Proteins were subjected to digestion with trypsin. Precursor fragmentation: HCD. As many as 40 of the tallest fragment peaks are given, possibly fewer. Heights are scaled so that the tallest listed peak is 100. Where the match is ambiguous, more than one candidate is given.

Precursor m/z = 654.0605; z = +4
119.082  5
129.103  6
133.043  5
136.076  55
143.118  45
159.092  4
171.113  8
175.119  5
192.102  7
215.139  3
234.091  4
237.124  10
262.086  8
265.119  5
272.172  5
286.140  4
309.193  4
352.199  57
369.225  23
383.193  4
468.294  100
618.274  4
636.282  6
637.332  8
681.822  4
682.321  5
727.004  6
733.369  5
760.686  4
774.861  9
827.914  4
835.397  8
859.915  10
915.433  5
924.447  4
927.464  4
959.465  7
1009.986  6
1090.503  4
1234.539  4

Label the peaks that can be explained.
133.043 imm(C(cam)), 136.076 imm(Y), 143.118 a2, 159.092 imm(W), 171.113 b2, 175.119 y1, 272.172 y2, 681.822 y11^2+, 682.321 y11^2+ iso1, 727.004 y18^3+, 733.369 y6, 760.686 y19^3+, 774.861 y12^2+, 827.914 y14-CH4SO^2+, 859.915 y14^2+, 915.433 y15-NH3^2+, 927.464 y16-CH4SO^2+, 959.465 y16^2+, 1009.986 y17^2+, 1234.539 y10

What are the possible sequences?
GIYTC[+57.0215]TAQGIWKNEEEGEKM[+15.9949]PR - high, 99%

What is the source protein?
Complement C1r-A subcomponent (C1ra, Q8CG16), residues 424 to 445; the same sequence is also encoded elsewhere (other genes: 1).

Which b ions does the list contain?
b2.